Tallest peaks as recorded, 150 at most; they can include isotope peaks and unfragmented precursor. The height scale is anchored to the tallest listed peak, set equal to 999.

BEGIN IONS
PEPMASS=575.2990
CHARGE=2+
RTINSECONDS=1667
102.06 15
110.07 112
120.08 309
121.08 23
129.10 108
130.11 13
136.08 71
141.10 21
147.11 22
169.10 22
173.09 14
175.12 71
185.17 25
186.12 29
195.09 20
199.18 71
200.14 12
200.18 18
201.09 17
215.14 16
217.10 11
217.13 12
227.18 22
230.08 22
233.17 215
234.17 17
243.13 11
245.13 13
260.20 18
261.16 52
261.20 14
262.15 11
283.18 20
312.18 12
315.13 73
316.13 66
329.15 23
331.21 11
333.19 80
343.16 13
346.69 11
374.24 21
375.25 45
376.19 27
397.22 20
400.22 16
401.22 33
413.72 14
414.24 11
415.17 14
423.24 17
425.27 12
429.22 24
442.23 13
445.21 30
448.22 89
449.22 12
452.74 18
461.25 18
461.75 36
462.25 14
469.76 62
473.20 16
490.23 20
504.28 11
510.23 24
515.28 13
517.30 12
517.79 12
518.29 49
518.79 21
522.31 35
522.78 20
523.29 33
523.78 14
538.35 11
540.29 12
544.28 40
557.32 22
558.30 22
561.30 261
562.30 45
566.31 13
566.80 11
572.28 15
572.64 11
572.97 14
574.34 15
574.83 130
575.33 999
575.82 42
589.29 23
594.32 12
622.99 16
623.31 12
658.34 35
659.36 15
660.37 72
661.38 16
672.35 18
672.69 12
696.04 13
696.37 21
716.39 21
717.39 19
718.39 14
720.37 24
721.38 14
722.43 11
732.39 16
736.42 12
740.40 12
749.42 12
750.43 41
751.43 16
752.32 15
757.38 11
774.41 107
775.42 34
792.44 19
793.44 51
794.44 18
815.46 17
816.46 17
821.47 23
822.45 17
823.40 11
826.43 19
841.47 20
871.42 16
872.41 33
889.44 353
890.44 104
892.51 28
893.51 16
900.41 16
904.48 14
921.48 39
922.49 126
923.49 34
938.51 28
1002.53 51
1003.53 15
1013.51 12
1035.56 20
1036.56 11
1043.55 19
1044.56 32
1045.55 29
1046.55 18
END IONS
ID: FLDNVIDASR - near certain
Error: +0.7 ppm
Bonds covered: 9 of 9
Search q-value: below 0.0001
Source protein: Vitamin B12-dependent ribonucleotide reductase (DVU_3379, Q725P5)
Neutral mass: 1148.583 Da
Order taken from the database: none
Fragment assignments:
  889.44 y8
  120.08 F immonium
  561.30 y5
  233.17 a2
  774.41 y7
  890.44 y8+i
  448.22 y4
  333.19 y3
  660.37 y6
  175.12 y1
  261.16 b2
  1002.53 y9
  562.30 y5+i
  544.28 y5-NH3
  775.42 y7+i
  872.41 y8-NH3
  376.19 b3
  329.15 int. DNV
  121.08 F immonium+i
  230.08 int. DN
  490.23 b4
  234.17 a2+i
  661.38 y6+i
  871.42 b8-NH3
  473.20 b4-NH3
  1003.53 y9+i
  572.28 b5-NH3
  442.23 int. LDNV
  245.13 y2-NH3
  343.16 int. LDN
  449.22 y4+i
  262.15 y2
  757.38 y7-NH3
Likely interfering peptide: FPGKPMADIHGVPMVGHVTFR (4+), giving y3 423.24, y4 522.31, b6 658.34, y6 716.39, y7 815.46, y9 1043.55

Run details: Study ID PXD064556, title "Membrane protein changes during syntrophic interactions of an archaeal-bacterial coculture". The study covers Nitratidesulfovibrio vulgaris str. Hildenborough and Methanococcus maripaludis S2. Recorded for this sample: material: whole cells; medium: CCMA medium, anaerobic, 37 °C; time: stationary phase. Enzymatic digestion was performed using trypsin. Acquisition: HCD on Orbitrap Exploris 480.